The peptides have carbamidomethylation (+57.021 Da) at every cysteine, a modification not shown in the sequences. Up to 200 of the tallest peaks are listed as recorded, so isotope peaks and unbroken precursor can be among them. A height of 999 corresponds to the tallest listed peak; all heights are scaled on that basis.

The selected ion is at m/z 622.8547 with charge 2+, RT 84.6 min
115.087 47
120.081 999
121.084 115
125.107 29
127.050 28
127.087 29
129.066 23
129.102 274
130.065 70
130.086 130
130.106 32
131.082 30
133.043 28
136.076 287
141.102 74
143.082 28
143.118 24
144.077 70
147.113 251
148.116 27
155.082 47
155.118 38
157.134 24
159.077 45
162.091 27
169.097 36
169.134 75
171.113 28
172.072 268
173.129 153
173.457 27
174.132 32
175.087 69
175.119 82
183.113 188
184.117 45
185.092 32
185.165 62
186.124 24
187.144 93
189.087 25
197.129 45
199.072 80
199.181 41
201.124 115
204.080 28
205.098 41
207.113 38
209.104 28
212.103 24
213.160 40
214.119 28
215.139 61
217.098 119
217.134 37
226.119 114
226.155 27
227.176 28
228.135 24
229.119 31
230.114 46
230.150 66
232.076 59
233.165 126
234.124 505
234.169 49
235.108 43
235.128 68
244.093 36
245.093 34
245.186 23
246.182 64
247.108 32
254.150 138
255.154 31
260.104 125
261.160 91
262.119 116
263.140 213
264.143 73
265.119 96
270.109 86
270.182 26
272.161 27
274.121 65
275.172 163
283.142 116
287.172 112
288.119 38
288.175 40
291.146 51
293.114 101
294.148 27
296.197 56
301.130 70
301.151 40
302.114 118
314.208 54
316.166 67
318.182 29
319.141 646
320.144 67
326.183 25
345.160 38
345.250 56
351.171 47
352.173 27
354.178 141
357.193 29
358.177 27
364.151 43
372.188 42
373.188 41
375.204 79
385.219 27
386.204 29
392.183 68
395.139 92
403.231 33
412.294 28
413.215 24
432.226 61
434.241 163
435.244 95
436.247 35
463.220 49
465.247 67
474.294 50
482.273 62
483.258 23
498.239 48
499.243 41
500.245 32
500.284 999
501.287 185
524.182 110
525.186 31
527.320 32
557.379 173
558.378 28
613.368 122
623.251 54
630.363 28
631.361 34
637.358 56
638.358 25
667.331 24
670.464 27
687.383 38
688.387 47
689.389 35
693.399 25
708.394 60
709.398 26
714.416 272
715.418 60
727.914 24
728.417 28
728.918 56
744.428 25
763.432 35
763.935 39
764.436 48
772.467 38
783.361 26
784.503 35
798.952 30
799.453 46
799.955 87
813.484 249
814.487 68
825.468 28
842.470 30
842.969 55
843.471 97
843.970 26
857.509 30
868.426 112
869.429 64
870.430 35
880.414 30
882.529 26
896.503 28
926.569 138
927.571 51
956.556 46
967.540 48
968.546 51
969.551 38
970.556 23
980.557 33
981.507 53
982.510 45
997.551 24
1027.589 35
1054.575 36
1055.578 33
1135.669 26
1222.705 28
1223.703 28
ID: NGFLVTLPQGAK (prob. 99%)
Precursor error: +1.9 ppm
From protein: Porphobilinogen deaminase (hemC, D5RAQ3)
Location: 113-124
Species: Fusobacterium nucleatum
Residues whose order the peaks leave open: N1-G2, G10-A11
Matched peaks:
- F immonium, 120.081
- F immonium isotope, 121.084
- int. GA, 129.066
- y1-H2O, 129.102
- y1-NH3, 130.086
- y1-H2O isotope, 130.106
- a2, 144.077
- y1, 147.113
- y1 isotope, 148.116
- b2, 172.072
- int. LV-CO, 185.165
- int. TL-CO, 187.144
- int. TL-H2O, 197.129
- y2-NH3, 201.124
- int. GF, 205.098
- int. LV, 213.160
- int. TL, 215.139
- int. PQ, 226.119
- int. FL-CO, 233.165
- int. FL-CO isotope, 234.169
- int. FL, 261.160
- y3, 275.172
- int. PQG, 283.142
- a3, 291.146
- int. LVT-H2O, 296.197
- b3-H2O, 301.130
- b3-NH3, 302.114
- int. LVT, 314.208
- int. GFL, 318.182
- b3, 319.141
- b3 isotope, 320.144
- int. PQGA, 354.178
- y4-H2O, 385.219
- y4-NH3, 386.204
- y4, 403.231
- b4, 432.226
- y5-NH3, 483.258
- y5, 500.284
- y5 isotope, 501.287
- y6, 613.368
- y7, 714.416
- y7 isotope, 715.418
- y8, 813.484
- y8 isotope, 814.487
- y9, 926.569
- y9 isotope, 927.571

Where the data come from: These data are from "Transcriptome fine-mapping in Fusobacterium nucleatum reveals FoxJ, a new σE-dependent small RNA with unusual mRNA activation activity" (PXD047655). The biological source of the sample is Fusobacterium nucleatum subsp. nucleatum ATCC 23726. Conditions of this sample: strain: ATCC 23726; material: cells; genome: NZ_CP028109.1. Protease: trypsin. The spectra come from Orbitrap Fusion, and fragmentation was by HCD.